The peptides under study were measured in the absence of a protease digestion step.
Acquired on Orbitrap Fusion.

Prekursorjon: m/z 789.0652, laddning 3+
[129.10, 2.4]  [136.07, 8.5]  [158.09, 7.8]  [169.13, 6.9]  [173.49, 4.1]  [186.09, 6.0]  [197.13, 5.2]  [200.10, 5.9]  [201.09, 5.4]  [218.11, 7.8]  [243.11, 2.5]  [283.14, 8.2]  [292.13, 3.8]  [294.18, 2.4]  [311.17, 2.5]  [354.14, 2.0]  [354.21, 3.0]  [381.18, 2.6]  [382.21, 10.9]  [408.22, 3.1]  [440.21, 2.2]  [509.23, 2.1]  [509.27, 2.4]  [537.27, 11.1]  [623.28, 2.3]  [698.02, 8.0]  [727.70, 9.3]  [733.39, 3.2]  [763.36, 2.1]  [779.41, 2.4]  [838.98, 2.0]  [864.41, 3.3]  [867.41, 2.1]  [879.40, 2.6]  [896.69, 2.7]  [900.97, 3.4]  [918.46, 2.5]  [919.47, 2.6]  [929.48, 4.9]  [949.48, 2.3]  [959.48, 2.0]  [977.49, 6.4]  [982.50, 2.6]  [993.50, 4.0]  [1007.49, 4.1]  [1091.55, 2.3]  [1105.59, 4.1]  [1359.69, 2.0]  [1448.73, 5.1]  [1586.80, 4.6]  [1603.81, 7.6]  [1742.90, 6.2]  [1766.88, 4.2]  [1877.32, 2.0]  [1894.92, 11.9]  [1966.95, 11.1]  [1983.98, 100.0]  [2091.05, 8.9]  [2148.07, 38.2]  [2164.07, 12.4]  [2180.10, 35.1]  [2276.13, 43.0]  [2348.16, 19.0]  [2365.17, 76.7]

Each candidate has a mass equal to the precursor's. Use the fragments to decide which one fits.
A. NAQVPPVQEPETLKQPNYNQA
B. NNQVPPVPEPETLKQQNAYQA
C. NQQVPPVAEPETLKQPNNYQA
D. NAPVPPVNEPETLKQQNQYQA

Answer: D
In terms of matched b and y ions, the counts are 5 for A, 4 for B, 5 for C and 15 for D.

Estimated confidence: 0.99
Fragment ions:
  218.11 y2
  381.18 y3
  509.23 y4
  623.28 y5
  879.40 y7
  1007.49 y8
  1983.98 y17
  2180.10 y19
  186.09 b2
  283.14 b3
  382.21 b4
  918.46 b9
  1742.90 b16
  2148.07 b19
  2276.13 b20
  200.10 y2-H2O
  201.09 y2-NH3
  1966.95 y17-NH3
  158.09 a2
  354.21 a4
  2365.17 p
  169.13 internal PV-CO
  197.13 internal PV
  243.11 internal QN
  292.13 internal QY
  294.18 internal PVP
  311.17 internal PVN
  408.22 internal PPVN
  440.21 internal PVNE
  537.27 internal PPVNE
  136.07 immonium Y